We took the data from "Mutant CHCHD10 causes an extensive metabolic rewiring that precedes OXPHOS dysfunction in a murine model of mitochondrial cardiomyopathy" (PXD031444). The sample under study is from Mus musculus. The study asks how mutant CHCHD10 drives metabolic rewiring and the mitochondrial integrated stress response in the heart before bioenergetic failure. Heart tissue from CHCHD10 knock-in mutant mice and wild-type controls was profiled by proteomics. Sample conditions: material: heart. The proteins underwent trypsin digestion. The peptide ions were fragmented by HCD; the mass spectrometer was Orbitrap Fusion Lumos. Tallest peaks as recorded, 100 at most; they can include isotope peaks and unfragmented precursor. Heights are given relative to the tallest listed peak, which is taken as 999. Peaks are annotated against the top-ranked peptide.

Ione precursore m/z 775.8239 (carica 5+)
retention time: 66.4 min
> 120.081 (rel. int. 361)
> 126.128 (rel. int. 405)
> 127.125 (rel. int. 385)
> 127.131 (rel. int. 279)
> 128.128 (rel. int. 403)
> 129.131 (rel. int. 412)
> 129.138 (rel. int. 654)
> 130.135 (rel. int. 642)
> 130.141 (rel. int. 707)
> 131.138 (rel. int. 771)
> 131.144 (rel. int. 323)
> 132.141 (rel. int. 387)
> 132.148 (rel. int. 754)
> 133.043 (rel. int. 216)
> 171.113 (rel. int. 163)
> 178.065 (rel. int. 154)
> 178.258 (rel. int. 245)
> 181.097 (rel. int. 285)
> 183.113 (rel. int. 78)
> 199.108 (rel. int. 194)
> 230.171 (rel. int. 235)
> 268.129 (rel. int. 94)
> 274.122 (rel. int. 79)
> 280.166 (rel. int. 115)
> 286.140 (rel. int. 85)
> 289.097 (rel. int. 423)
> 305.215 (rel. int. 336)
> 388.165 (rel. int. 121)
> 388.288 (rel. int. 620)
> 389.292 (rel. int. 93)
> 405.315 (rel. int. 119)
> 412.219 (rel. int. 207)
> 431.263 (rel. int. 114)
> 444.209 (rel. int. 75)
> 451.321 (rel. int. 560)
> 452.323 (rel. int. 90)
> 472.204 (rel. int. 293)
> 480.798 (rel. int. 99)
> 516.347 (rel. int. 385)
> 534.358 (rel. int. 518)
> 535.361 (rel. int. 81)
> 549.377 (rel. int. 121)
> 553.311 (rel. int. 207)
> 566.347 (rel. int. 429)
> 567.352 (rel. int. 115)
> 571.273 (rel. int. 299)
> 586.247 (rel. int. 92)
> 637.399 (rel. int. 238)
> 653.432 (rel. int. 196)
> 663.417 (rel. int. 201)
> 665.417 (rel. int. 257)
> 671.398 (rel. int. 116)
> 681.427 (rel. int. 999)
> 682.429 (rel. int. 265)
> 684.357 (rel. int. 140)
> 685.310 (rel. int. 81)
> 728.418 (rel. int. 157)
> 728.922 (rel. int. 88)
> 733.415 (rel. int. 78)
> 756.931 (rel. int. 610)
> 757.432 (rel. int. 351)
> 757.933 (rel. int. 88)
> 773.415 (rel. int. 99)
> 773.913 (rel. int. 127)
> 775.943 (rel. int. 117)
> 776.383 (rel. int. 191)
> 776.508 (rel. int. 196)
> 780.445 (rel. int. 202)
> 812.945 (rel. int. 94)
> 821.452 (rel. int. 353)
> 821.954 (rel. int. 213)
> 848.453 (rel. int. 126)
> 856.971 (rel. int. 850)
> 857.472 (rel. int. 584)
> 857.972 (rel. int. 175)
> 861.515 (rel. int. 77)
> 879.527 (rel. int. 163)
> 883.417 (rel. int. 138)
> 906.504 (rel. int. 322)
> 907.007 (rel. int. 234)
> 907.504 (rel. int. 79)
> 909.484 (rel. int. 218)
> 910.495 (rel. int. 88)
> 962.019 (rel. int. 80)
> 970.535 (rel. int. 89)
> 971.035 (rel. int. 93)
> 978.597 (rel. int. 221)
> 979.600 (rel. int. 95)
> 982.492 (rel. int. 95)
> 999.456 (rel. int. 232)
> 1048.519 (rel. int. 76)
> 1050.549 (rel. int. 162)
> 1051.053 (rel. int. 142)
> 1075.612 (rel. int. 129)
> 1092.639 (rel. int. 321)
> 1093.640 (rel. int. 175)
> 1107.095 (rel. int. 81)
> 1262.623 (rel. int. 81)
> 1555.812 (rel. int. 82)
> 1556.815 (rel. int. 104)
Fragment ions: 681.43 b3, 856.97 y10++, 131.14 reporter, 132.15 reporter, 130.14 reporter, 129.14 reporter, 130.14 reporter, 756.93 y8++, 857.47 y10++ 13C, 451.32 y1, 534.36 b2, 566.35 y2, 289.10 C[+57.0215]Q internal, 129.13 reporter, 126.13 reporter, 128.13 reporter, 132.14 reporter, 516.35 b2-H2O, 127.13 reporter, 120.08 Imm-F, 821.45 y9++, 757.43 y8++ 13C, 305.22 whole tag, 131.14 reporter, 906.50 y11++, 1092.64 b7, 571.27 PSTGEV internal, 472.20 PSTGE internal, 181.10 PT-H2O internal, 127.13 reporter, 682.43 b3 13C, 665.42 y3, 907.01 y11++ 13C, 978.60 b6, 909.48 y5, 133.04 Imm-C(cam), 821.95 y9++ 13C, 412.22 PTVN internal, 780.45 y4, 663.42 b3-H2O, 653.43 a3, 199.11 PT internal, 1093.64 b7 13C, 857.97 y10++ 13C2, 879.53 b5, 171.11 VA internal, 1050.55 y13++, 728.42 y7++, 1051.05 y13++ 13C, 1075.61 b7-NH3, 773.91 b12-NH3++, 848.45 y10-NH3++, 388.17 C[+57.0215]QV internal, 405.32 a1, 671.40 y6++, 567.35 y2 13C, 431.26 b5-H2O++, 480.80 b6-H2O++, 773.42 b12-H2O++, 979.60 b6 13C, 268.13 PST-H2O internal, 812.95 y9-NH3++, 971.04 y12++ 13C, 452.32 y1 13C, 970.54 y12++, 728.92 y7++ 13C, 757.93 y8++ 13C2, 910.50 y5 13C, 286.14 PST internal, 1107.10 y14++, 535.36 b2 13C, 962.02 y12-NH3++, 274.12 IC[+57.0215] internal, 907.50 y11++ 13C2, 733.42 EGNK[+304.2071] internal, 861.52 b5-H2O
Possible identities:
* K[+304.2071]TFPTVNPSTGEVIC[+57.0215]QVAEGNK[+304.2071]EDVDK[+304.2071]	very high, 99%
Modified residues: a TMTpro tag on K1, carbamidomethylation on C15, a TMTpro tag on K22 and a TMTpro tag on K27 | Chemical formula: C150[13C]21H279N37[15N]6O55S | Precursor error: +5.9 ppm | Precursor neutral mass: 3874.083 Da | Stretches of unproven order: K1-T2, P4-T5, P8-V13